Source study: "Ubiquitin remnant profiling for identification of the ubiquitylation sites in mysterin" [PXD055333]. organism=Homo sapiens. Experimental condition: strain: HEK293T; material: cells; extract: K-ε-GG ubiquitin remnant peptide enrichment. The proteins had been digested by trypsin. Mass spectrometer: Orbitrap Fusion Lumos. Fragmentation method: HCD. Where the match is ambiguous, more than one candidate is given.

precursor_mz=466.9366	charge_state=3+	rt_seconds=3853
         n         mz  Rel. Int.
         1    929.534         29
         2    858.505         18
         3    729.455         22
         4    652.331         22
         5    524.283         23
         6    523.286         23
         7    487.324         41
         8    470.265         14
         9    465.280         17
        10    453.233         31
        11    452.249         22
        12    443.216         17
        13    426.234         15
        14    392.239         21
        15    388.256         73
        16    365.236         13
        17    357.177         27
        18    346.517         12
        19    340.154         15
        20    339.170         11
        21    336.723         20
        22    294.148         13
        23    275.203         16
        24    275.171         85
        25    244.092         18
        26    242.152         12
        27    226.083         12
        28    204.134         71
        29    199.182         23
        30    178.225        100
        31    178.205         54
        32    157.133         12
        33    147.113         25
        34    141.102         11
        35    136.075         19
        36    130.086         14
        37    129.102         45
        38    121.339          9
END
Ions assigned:
y1 +K 147.113
y2 +G 204.134
y3 +A 275.171
y4 +L 388.256
y5 +V 487.324
y6 +K(gg) 729.455
y6++ 365.236
y7 +E 858.505
y8 +A 929.534
y8++ 465.280
b2 +QD 244.092
b3 +L 357.177
b4 +L 470.265
y1-H2O 129.102
y1-NH3 130.086
b2-H2O 226.083
b3-H2O 339.170
b3-NH3 340.154
b4-H2O 452.249
b4-NH3 453.233
b5-H2O 523.286
b6-H2O 652.331
int(LAG) 242.152
Rank 1: QDLLAEK(gg)VLAGK - 99%
Modified residues: a diglycine remnant of ubiquitin on K7; Elemental formula: C61H107N17O20; Calculated mass: 1397.7878 Da; Intensity explained: 64%; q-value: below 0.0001